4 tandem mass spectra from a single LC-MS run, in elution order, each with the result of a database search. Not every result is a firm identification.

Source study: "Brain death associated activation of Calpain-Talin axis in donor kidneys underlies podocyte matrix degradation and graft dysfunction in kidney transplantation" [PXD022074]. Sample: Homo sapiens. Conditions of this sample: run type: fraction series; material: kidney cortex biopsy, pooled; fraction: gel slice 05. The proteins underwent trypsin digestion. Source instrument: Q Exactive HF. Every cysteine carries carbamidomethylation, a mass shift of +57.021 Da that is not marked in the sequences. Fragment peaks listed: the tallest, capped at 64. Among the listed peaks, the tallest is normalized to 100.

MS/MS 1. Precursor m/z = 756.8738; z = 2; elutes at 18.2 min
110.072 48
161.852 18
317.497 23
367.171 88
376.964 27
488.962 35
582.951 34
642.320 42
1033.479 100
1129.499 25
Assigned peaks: immonium H at 110.07; b(3) at 367.17; y(11)++ at 642.32; y(9) at 1033.48
Match: TQHIGNQEENKSK (0.90)

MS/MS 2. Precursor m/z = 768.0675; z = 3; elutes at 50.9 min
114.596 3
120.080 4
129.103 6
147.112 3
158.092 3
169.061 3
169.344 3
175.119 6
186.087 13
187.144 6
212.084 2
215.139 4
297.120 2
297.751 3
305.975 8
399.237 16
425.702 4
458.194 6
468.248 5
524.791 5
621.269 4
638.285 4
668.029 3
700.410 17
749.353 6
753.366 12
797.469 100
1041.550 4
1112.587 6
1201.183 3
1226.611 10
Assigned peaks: y(1)-NH3 at 158.09; y(1) at 175.12; internal NA at 186.09; internal TL-CO at 187.14; internal TL at 215.14; y(7)++ at 399.24; b(7)++ at 425.70; b(4) at 458.19; b(5) at 621.27; y(6) at 700.41; b(6) at 749.35; b(13)++ at 753.37; y(7) at 797.47; y(9) at 1041.55; y(10) at 1112.59; y(11) at 1226.61
Match: ARDDYKTLINAEDPPMVVVR (0.99)

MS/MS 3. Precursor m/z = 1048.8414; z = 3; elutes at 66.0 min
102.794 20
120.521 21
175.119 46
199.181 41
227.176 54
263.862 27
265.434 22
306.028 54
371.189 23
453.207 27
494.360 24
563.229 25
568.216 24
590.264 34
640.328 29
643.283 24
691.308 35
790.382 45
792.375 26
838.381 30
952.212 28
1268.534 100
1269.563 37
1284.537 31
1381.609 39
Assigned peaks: y(1) at 175.12; a(2) at 199.18; b(2) at 227.18; internal ADAI at 371.19; y(3) at 453.21; y(4) at 590.26; y(5) at 691.31; b(14)++ at 790.38; y(6) at 838.38; y(10) at 1268.53; y(11) at 1381.61
Match: LLEM[+15.9949]NLMHAPQVADAILGNQMFTHYDR (0.45) / LLEMNLM[+15.9949]HAPQVADAILGNQMFTHYDR (0.40)
The doubt is over which residue is modified.

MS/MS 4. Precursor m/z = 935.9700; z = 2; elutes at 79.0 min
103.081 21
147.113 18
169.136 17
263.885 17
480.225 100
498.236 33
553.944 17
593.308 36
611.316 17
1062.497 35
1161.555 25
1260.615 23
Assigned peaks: y(1) at 147.11; b(4)-H2O at 480.23; b(4) at 498.24; b(5)-H2O at 593.31; b(5) at 611.32; y(9) at 1062.50; y(10) at 1161.56; y(11) at 1260.62
Match: [-17.0265]-QWVTLVVDVNQCLEGK (0.90)